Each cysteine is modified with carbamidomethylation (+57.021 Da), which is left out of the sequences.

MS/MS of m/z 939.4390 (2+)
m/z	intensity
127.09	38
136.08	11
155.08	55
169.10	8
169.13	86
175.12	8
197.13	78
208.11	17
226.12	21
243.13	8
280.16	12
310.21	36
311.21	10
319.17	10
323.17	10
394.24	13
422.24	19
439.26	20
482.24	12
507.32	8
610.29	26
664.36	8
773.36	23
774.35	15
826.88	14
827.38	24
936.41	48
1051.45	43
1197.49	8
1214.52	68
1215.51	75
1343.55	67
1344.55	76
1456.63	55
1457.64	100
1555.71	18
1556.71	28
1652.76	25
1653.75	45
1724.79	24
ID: GPAPVLEYDYYGAYGSR [99%]
Mods: none | Calculated mass: 1876.8632 Da | Precursor error: +0.1 ppm | Matched intensity: 81% | Backbone bonds with an ion: 13 of 16 | Precursor neutral mass: 1876.863 Da | Residues whose order the peaks leave open: G1-P2, G12-A13, G15-S16
Matched peaks:
- a2, 127.09
- imm Y, 136.08
- b2, 155.08
- int(PA), 169.10
- int(PV-CO), 169.13
- y1, 175.12
- int(PV), 197.13
- b3-H2O, 208.11
- b3, 226.12
- int(LE), 243.13
- int(PVL), 310.21
- y3, 319.17
- b4, 323.17
- a5, 394.24
- b5, 422.24
- int(PVLE), 439.26
- y4, 482.24
- y6, 610.29
- b7, 664.36
- y7, 773.36
- y14^2, 826.88
- y14^2 13C, 827.38
- y8, 936.41
- y9, 1051.45
- y10-NH3, 1197.49
- y10, 1214.52
- y11, 1343.55
- y11 13C, 1344.55
- y12, 1456.63
- y13, 1555.71
- y13 13C, 1556.71
- y14, 1652.76
- y14 13C, 1653.75

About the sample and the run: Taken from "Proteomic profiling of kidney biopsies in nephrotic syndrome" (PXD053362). Sample source (organism): Homo sapiens. The sample: material: laser-microdissected kidney biopsy tissue (FFPE); clinical group: idiopathic nephrotic syndrome. The digest was prepared with trypsin. The spectra come from Orbitrap Exploris 480, and fragmentation was by HCD.